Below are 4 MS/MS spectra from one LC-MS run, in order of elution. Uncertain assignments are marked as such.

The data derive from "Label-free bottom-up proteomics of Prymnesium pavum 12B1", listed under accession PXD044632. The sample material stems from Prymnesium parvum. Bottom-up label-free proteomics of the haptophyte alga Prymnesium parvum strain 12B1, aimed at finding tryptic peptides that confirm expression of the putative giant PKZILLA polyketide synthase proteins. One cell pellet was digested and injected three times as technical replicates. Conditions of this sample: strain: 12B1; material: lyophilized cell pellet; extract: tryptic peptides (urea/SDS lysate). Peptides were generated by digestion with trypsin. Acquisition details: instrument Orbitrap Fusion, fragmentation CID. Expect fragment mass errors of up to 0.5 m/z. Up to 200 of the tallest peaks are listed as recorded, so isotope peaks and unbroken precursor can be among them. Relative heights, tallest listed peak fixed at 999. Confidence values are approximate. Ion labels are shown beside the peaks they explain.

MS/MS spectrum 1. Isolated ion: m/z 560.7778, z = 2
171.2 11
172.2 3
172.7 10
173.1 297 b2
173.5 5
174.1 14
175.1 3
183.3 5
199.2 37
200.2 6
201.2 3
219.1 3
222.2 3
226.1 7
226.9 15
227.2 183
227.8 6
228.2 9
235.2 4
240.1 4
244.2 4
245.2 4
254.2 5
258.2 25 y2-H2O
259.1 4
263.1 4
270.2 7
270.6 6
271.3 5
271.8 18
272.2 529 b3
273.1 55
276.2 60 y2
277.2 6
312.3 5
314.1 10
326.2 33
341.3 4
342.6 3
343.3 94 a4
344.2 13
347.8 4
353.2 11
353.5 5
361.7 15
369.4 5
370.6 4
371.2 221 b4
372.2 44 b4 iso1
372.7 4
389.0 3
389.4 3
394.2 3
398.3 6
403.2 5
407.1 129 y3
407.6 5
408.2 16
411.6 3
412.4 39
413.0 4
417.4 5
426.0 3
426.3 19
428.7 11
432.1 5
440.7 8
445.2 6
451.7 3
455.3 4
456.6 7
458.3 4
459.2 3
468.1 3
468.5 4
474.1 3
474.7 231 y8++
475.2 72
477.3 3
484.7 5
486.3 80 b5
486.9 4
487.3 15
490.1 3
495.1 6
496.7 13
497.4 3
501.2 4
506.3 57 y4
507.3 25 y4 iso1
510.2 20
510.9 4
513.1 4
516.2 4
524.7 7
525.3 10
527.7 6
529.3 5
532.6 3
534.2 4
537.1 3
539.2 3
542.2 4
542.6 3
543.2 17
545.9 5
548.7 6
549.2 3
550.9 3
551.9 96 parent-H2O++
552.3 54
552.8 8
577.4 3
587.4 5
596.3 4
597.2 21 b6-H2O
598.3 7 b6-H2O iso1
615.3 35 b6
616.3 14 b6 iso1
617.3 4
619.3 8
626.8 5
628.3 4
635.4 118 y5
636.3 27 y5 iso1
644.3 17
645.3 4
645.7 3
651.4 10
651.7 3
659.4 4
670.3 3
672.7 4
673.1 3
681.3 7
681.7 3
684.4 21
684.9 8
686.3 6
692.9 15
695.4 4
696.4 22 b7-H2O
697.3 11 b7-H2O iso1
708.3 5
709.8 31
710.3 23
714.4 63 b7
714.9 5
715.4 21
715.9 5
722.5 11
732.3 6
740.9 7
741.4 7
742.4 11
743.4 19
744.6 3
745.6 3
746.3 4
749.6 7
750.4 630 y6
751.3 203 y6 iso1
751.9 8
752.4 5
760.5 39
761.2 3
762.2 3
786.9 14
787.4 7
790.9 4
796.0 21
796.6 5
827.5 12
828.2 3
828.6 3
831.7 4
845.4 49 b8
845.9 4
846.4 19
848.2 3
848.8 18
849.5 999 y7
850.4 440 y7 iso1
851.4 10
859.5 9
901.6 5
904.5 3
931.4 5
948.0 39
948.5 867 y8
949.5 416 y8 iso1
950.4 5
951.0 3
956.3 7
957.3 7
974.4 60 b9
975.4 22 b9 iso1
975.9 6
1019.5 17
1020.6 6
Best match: TAVVDEVMEK [confident]
Modified residues: none
Mass error: -6.4 ppm
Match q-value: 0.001

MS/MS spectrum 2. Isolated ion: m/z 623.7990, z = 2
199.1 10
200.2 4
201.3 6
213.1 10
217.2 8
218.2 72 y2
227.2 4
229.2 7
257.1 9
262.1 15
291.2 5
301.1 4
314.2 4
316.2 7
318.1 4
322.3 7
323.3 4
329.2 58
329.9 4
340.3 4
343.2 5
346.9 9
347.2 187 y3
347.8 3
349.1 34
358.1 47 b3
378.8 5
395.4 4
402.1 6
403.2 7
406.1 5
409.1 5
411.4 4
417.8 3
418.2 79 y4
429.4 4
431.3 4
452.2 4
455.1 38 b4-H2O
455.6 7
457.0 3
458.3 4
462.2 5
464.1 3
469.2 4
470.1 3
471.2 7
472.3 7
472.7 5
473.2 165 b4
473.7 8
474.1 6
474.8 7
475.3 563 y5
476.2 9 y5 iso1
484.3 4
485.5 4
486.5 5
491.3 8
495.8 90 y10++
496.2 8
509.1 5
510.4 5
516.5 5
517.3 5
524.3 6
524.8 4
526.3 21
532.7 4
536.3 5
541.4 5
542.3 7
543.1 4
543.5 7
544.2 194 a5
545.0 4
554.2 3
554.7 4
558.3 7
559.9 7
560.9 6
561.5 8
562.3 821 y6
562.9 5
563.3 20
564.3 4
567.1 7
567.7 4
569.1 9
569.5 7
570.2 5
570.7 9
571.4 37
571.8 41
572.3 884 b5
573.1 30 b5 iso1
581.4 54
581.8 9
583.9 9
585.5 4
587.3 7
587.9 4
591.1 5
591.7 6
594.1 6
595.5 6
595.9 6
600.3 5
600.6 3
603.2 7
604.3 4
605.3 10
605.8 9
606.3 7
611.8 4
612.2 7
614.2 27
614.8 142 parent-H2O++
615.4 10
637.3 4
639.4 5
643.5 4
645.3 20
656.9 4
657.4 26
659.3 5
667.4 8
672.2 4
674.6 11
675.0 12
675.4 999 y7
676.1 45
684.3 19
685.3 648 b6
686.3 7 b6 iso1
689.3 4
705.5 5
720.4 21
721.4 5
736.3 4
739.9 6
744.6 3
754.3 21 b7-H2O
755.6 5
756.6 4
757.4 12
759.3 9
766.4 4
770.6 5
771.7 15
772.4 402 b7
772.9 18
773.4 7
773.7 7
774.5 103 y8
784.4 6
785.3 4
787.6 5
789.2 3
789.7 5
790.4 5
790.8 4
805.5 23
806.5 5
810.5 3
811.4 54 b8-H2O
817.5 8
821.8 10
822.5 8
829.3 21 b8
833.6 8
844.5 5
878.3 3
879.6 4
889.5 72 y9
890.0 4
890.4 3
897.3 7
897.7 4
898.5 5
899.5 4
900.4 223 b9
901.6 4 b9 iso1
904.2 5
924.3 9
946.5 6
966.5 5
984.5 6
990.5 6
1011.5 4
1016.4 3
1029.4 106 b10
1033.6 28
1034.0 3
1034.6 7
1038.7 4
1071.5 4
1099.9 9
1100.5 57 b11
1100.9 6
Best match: C(+39.99)ITDVLSGAEAK [likely]

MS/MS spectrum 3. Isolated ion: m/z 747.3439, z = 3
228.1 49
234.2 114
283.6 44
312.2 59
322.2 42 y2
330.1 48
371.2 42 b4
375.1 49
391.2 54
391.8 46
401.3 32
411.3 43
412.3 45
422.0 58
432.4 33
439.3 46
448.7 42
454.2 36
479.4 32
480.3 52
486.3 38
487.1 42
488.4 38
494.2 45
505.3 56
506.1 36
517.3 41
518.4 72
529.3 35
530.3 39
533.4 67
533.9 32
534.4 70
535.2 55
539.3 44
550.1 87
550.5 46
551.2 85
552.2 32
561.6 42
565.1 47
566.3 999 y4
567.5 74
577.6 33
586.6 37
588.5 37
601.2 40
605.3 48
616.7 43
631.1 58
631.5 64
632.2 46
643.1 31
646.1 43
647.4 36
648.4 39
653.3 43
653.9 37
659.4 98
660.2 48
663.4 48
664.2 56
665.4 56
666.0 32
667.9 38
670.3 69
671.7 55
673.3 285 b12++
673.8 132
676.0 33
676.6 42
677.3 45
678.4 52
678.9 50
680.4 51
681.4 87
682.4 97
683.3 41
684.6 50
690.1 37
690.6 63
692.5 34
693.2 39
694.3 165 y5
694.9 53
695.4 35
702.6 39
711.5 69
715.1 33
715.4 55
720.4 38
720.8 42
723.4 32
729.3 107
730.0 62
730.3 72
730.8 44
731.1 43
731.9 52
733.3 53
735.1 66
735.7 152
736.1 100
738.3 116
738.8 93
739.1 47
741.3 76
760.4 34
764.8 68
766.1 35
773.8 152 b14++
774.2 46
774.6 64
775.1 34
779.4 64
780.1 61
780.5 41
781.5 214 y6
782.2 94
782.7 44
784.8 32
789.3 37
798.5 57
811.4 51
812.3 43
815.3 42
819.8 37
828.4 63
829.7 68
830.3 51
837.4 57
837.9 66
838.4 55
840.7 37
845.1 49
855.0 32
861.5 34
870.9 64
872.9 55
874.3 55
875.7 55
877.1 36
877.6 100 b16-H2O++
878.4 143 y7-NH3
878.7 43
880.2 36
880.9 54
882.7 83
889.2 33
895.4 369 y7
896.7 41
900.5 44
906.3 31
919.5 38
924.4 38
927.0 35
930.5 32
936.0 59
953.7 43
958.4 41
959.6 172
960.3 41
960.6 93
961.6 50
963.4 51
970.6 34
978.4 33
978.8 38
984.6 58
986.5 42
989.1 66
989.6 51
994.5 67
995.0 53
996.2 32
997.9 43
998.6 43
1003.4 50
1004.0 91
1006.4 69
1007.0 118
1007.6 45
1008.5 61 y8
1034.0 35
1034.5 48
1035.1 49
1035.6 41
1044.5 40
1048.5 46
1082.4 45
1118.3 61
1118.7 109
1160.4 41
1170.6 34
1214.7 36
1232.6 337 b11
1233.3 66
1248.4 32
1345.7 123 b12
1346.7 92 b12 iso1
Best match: (+27.99)-GGLDFLKDDENINSQPFM(+15.99)R [unlikely]

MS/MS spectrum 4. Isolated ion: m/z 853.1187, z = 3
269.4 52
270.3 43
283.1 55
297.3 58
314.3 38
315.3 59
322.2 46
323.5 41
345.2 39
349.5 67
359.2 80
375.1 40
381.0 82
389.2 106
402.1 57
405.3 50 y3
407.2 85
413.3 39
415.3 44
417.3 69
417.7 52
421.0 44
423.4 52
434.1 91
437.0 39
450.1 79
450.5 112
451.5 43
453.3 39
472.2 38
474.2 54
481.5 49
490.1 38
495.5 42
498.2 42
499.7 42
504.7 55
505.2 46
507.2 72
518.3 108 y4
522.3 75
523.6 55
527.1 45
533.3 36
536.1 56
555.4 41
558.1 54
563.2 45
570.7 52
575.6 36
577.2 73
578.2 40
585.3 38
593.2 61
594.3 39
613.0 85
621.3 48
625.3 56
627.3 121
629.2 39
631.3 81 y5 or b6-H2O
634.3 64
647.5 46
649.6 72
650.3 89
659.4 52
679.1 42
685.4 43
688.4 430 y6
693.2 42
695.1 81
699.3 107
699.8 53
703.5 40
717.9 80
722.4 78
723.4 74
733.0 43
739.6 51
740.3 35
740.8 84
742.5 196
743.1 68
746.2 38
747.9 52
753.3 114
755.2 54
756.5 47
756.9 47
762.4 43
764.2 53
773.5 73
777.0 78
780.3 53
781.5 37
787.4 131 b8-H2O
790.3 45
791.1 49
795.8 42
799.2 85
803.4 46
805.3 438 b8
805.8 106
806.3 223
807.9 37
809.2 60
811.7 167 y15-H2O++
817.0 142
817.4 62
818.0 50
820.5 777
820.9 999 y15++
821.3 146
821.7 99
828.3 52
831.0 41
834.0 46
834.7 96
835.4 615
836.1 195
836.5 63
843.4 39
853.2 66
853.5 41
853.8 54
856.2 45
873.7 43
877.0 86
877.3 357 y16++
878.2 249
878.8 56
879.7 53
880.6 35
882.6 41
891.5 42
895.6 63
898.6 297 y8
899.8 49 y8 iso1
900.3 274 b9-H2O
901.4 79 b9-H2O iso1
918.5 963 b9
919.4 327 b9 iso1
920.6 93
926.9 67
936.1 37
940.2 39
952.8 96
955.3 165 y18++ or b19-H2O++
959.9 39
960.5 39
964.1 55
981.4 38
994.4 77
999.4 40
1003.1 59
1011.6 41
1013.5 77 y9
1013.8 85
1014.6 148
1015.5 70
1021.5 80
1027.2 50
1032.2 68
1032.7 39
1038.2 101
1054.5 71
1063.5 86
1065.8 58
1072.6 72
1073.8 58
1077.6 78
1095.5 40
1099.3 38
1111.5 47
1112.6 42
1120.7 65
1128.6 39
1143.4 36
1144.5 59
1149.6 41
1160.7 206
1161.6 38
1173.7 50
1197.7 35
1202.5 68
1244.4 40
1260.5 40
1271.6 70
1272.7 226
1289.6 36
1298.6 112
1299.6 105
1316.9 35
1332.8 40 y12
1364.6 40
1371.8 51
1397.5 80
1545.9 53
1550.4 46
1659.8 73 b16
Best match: FSEGDIGVLPPLGVYDPLGLIETR [confident]
Modified residues: none
Mass error: -5.2 ppm
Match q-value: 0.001